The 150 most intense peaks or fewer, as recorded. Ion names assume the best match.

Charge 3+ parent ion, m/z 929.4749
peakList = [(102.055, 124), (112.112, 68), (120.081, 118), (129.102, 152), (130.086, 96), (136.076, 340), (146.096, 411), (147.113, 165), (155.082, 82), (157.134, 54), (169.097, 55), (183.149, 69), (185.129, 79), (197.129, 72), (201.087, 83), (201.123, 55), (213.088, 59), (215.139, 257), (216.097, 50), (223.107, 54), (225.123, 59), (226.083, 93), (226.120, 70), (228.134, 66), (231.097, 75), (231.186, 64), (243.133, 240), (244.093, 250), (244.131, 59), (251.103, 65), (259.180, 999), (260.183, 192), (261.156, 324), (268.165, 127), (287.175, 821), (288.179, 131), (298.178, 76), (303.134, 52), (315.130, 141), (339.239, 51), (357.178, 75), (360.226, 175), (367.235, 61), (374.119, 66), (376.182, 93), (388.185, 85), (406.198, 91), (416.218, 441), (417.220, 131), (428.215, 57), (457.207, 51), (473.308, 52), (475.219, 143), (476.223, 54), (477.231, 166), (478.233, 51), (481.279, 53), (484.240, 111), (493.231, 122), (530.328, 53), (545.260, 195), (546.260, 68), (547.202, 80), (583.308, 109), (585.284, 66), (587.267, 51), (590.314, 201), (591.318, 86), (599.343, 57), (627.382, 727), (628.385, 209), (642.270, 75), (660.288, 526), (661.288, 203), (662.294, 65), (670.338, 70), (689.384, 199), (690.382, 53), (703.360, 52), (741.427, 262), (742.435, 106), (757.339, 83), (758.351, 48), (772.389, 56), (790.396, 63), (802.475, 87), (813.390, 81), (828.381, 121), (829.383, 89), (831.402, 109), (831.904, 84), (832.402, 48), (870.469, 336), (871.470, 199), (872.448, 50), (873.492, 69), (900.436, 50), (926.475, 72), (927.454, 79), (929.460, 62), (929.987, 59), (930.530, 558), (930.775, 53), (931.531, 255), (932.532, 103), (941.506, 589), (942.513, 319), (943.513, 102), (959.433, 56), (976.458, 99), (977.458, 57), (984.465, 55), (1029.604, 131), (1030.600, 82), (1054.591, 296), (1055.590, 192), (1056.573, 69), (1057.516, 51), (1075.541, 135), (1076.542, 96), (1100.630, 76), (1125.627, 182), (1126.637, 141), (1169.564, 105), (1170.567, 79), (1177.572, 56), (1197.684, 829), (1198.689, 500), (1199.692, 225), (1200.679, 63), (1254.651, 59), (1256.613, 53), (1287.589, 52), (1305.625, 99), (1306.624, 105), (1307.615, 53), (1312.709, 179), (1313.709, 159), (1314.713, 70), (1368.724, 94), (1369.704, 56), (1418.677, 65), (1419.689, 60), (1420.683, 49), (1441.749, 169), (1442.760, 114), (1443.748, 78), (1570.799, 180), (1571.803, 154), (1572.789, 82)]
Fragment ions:
627.38 → y6
941.51 → y9
136.08 → Y immonium
870.47 → y8
261.16 → y2
942.51 → y9+i
1054.59 → y10
741.43 → y7
215.14 → a2
243.13 → b2
628.39 → y6+i
871.47 → y8+i
1055.59 → y10+i
1125.63 → y11
360.23 → y3
147.11 → y1
129.10 → y1-18
475.22 → b4-18
315.13 → int(NEA)
1126.64 → y11+i
1075.54 → b10
268.17 → int(PGL)
102.06 → a1
493.23 → b4
484.24 → int(PLSGE)
583.31 → int(PLSGEV)
742.44 → y7+i
1306.62 → b12+i
943.51 → y9+2i
1305.63 → b12
976.46 → b9
130.09 → y1-17
1076.54 → b10+i
1368.72 → y13
406.20 → b3
388.19 → b3-18
298.18 → int(SPL)
357.18 → int(EIN)
790.40 → b7
367.24 → int(PGLV)
244.13 → y2-17
225.12 → b2-18
1254.65 → y12
428.22 → int(INEA)
977.46 → b9+i
772.39 → b7-18
476.22 → b4-18+i
530.33 → y5
481.28 → int(PGLVN)
703.36 → b6
1287.59 → b12-18
473.31 → y4
1057.52 → b10-18
Call: ELYSPLSGEVTEINEALAENPGLVNK (confidence 0.99)
PTMs: none | Chemical formula: C122H196N30O44 | Calculated mass: 2785.4022 Da | Precursor error: +0.3 ppm | Matched intensity: 38% | Bond coverage: 21 of 25 | Protein match: Glycine cleavage system H protein, mitochondrial (GCSH, P23434) | Location: 111-136 | Taxon: Homo sapiens | Measured neutral mass: 2785.403 Da | Order not shown by the fragments: E1-L2, P5-L6, G8-E9, T11-E12

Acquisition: The sample comes from Homo sapiens. Experimental condition: method: Q Exactive, LC-MS/MS. How were the ions fragmented? By HCD.